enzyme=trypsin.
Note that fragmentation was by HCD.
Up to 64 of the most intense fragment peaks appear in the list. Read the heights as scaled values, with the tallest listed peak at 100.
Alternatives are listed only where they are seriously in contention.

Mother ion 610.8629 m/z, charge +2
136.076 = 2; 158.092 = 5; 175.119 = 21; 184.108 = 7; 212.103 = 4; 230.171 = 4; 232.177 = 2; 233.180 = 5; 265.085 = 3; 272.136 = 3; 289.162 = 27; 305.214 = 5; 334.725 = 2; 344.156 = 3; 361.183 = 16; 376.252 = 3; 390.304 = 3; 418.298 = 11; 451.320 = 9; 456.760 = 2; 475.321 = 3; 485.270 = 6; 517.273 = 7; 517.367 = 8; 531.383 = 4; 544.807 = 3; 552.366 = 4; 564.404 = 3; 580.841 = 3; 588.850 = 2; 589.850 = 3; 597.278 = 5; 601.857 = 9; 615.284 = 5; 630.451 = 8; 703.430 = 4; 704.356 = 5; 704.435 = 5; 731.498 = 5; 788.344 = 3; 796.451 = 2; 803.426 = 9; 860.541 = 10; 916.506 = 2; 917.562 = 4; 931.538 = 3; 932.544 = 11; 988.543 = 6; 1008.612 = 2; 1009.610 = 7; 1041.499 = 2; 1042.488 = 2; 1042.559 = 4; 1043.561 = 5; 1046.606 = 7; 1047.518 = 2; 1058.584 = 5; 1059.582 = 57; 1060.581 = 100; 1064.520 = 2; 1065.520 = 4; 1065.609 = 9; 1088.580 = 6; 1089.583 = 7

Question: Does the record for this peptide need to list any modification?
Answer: Yes, this peptide has a TMTpro tag on the N-terminus.

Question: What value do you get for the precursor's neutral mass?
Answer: It is 1219.711 Da, since (m/z − 1.00728) × 2 gives that value.

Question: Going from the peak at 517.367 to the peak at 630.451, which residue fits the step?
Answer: Subtraction gives 113.084, which matches the residue mass of leucine or isoleucine (L/I) (113.084).

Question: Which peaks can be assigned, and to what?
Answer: 175.119 -> y1, 361.183 -> y3, 704.356 -> y6, 803.426 -> y7, 418.298 -> b1, 517.367 -> b2, 630.451 -> b3, 731.498 -> b4, 860.541 -> b5, 917.562 -> b6, 1046.606 -> b7, 158.092 -> y1-17, 344.156 -> y3-17, 390.304 -> a1, 601.857 -> p-18^2, 305.214 -> tag ion

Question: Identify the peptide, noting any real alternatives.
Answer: (+304.21)-LVLTEGER (confidence 0.99)

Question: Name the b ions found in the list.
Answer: b1, b2, b3, b4, b5, b6 and b7.